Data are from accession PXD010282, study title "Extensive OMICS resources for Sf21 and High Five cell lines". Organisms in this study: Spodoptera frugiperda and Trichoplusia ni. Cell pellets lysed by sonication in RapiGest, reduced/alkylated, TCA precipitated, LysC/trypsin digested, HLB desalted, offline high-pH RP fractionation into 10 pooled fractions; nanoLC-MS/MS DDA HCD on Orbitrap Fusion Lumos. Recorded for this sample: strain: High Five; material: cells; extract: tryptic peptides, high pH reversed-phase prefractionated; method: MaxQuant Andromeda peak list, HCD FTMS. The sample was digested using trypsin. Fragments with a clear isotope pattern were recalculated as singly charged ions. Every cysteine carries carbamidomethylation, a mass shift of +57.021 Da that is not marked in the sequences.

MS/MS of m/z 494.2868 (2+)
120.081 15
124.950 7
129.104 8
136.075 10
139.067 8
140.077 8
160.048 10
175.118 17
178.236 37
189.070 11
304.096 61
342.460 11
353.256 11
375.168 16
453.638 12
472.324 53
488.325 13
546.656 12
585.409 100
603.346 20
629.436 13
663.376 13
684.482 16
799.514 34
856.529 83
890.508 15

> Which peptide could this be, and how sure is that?
- MGDVIAILR (99%)

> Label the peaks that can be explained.
175.12 y1 | 189.07 b2 | 304.10 b3 | 472.32 y4 | 585.41 y5 | 684.48 y6 | 799.51 y7 | 856.53 y8

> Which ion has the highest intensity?
m/z 585.409 is identified as y5, representing the last 5 residues (IAILR), charge 1+.

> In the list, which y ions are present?
y1, y4, y5, y6, y7 and y8.